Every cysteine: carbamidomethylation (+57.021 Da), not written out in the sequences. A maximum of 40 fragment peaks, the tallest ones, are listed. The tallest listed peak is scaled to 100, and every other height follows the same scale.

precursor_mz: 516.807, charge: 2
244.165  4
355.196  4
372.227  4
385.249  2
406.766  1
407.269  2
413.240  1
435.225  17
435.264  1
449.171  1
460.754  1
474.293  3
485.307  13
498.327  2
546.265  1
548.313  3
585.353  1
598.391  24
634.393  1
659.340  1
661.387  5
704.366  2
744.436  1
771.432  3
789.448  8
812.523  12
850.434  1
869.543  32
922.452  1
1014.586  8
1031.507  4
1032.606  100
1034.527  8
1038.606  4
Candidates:
1. YGK(+86.04)LLQPK [0.90]
Modified residues: hydroxyisobutyrylation on K3 | Molecular formula: C49H81N11O13 | Bonds covered: 6 of 7 | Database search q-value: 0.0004 | From protein: Sodium/potassium-transporting ATPase subunit beta-1 (Atp1b1, P14094) | Residues: 247-254 | Termini: one end was not made by the enzyme
Peak labels: 244.165: y2 | 372.227: y3 | 485.307: y4 | 598.391: y5 | 812.523: y6 | 406.766: y6²⁺ | 869.543: y7 | 435.225: b3 | 661.387: b5 | 789.448: b6 | 355.196: y3-NH3 | 771.432: b6-H2O | 1032.606: prec | 498.327: internal-GK(+86.04)LL

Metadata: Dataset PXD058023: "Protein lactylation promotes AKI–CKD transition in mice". Sample source (organism): Mus musculus. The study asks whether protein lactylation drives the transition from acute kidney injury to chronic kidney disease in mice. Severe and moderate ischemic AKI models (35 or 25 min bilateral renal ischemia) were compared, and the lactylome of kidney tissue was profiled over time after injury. Sample details: material: kidney. Peptides were generated by digestion with trypsin. MS instrument: timsTOF Pro. Processing: isotope clusters collapsed and converted to charge 1; other peaks left as measured.